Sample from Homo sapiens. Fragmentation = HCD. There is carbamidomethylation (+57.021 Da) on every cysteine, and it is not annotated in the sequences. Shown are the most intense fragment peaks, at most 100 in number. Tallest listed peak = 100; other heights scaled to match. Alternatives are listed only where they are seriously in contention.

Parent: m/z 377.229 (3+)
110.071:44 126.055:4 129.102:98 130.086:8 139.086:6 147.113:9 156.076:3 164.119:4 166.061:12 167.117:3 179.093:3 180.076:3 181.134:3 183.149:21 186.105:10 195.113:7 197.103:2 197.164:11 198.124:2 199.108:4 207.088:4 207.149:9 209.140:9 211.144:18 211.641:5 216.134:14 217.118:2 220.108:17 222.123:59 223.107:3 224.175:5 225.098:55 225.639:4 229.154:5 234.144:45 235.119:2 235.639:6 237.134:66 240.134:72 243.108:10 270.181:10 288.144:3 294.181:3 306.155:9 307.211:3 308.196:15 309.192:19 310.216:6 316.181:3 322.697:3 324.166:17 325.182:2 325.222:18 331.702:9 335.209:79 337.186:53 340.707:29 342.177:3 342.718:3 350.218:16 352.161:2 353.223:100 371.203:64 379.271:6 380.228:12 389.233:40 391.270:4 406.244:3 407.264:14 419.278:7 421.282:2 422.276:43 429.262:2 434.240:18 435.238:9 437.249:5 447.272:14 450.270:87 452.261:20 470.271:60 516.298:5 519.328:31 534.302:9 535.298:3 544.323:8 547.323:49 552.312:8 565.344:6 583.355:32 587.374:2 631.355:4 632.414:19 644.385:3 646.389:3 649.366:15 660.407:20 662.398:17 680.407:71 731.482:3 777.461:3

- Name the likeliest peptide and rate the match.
  [-17.0265]-QKIPPLVHSK [99%]

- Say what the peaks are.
  y1: 147.113
y2: 234.144
y3: 371.203
y3++: 186.105
y4: 470.271
y4++: 235.639
y5: 583.355
y6: 680.407
y6++: 340.707
y7: 777.461
y7++: 389.233
b2: 240.134
b4: 450.270
b4++: 225.639
b5: 547.323
b6: 660.407
y1-H2O: 129.102
y1-NH3: 130.086
y2-H2O: 216.134
y2-NH3: 217.118
y4-H2O: 452.261
y5-H2O: 565.344
y6-H2O: 662.398
y6-H2O++: 331.702
y7-H2O++: 380.228
b2-H2O: 222.123
b2-NH3: 223.107
b3-H2O: 335.209
a3: 325.222
a4: 422.276
a5: 519.328
a6: 632.414
PP-CO internal: 167.117
IP-CO internal: 183.149
PP internal: 195.113
HS-CO internal: 197.103
HS-H2O internal: 207.088
VH-CO internal: 209.140
IP internal: 211.144
HS internal: 225.098
VH internal: 237.134
VHS-H2O internal: 306.155
IPP internal: 308.196
VHS internal: 324.166
LVH internal: 350.218
PPLV internal: 407.264
IPPL internal: 421.282
LVHS internal: 437.249
PLVH internal: 447.272
PLVHS internal: 534.302
PPLVH internal: 544.323
PPLVHS internal: 631.355
H immonium: 110.071

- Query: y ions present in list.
  y1, y2, y3, y4, y5, y6 and y7.

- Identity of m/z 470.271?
  m/z 470.271 is identified as y4, representing the last 4 residues (VHSK), charge 1+.

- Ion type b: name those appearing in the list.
  b2, b4, b5 and b6.

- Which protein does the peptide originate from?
  Cep170-like protein (CEP170P1, Q96L14), residues 75 to 84.